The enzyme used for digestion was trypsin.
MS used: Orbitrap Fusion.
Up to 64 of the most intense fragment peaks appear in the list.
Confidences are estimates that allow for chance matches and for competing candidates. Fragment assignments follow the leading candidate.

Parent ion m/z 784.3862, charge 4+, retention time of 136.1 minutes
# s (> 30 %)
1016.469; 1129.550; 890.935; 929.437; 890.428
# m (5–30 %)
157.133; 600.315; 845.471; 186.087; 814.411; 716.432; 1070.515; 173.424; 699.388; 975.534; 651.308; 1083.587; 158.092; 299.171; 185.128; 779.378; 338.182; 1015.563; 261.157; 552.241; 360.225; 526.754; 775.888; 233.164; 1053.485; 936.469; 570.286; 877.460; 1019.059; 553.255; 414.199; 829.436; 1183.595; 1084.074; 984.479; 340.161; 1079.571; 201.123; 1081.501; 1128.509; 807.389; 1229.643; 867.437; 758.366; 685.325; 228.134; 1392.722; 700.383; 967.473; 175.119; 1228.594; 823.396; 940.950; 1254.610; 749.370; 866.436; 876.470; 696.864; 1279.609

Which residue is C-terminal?
Arginine, R.

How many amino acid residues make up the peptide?
Residue count: 30.

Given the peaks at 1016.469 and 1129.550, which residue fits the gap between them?
The observed gap, 113.081, agrees with the residue mass of leucine or isoleucine (L/I), 113.084.

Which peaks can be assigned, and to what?
| m/z | ion |
|---|---|
| 157.133 | int. AL-CO |
| 158.092 | a2 |
| 175.119 | y1 |
| 185.128 | int. AL |
| 186.087 | b2 |
| 201.123 | int. LS |
| 228.134 | int. IN |
| 299.171 | b3 |
| 338.182 | y2 |
| 340.161 | int. PAGN |
| 414.199 | b4 |
| 552.241 | int. PDPAGN |
| 553.255 | b6-NH3 |
| 570.286 | b6 |
| 600.315 | y4 |
| 685.325 | b7 |
| 699.388 | y5 |
| 775.888 | y14-NH3²⁺ |
| 814.411 | y6 |
| 890.428 | y16²⁺ |
| 890.935 | y16²⁺ isotope |
| 929.437 | y7 |
| 940.950 | y17²⁺ |
| 967.473 | y18-H2O²⁺ |
| 1016.469 | y8 |
| 1053.485 | b11-NH3 |
| 1070.515 | b11 |
| 1129.550 | y9 |
| 1183.595 | b12 |

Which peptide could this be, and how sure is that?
{"NALDGVDINTGIATPDPAGNVLSDDVYVYR": "99%"}

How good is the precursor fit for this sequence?
The calculated m/z comes out at 784.3874, for an error of -1.5 ppm.